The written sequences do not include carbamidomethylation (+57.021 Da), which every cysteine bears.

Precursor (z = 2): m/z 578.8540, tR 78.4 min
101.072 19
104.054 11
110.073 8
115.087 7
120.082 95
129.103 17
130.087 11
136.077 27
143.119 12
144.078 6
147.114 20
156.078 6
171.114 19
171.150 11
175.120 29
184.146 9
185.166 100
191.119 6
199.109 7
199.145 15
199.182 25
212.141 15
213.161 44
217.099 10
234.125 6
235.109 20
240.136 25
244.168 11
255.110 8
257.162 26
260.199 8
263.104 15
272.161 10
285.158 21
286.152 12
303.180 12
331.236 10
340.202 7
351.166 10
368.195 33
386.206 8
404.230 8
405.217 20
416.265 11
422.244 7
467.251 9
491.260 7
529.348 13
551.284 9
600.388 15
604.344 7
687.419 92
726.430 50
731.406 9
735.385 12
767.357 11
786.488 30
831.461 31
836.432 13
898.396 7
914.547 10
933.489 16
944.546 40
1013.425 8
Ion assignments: {"147.114": "y1", "260.199": "y2", "331.236": "y3", "831.461": "y8", "944.546": "y9", "213.161": "b2", "129.103": "y1-18", "130.087": "y1-17", "185.166": "a2", "272.161": "SLA internal", "386.206": "NSLA internal"}
Peptide: VILGENSLAIK
How sure: 0.99
Other candidates: none
Modified residues: none
Calculated mass: 1155.6863 Da
Explained intensity: 25%
Bond coverage: 5 of 10
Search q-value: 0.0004
Taxon: Candida albicans
Residues the ladder does not order: V1-I2, G4-L8

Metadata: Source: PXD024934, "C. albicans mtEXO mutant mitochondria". This one is from Candida albicans. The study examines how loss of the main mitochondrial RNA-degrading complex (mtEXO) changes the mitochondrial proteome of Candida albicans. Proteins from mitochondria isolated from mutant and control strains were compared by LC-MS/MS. Recorded for this sample: material: isolated mitochondria; extract: FASP trypsin digest. Enzyme: trypsin. Mass spectrometer LTQ Orbitrap Elite, fragmentation HCD.